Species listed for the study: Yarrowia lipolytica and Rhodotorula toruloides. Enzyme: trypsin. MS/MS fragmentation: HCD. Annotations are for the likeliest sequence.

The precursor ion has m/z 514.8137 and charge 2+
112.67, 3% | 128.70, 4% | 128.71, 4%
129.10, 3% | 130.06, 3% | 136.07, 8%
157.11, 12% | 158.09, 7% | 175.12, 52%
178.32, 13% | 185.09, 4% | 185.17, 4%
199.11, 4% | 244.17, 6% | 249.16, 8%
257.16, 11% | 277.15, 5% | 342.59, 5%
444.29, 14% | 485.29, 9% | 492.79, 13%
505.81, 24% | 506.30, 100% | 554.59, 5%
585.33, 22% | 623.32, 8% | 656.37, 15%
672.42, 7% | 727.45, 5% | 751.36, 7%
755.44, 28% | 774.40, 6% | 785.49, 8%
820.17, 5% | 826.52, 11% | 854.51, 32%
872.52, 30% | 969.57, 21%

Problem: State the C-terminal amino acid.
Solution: It is arginine (R).

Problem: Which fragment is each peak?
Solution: y1 +R 175.12 | y4 +AVV 444.29 | y7 +LVE 785.49 | y8 +S 872.52 | b5 585.33 | b6 +A 656.37 | b7 +V 755.44 | b8 +V 854.51 | y1-H2O 157.11 | y1-NH3 158.09 | y2-NH3 257.16 | a7 727.45 | a8 826.52 | p-H2O^2+ 505.81 | p-NH3^2+ 506.30

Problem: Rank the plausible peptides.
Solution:
#1 RSLVEAVVR: confident, 99%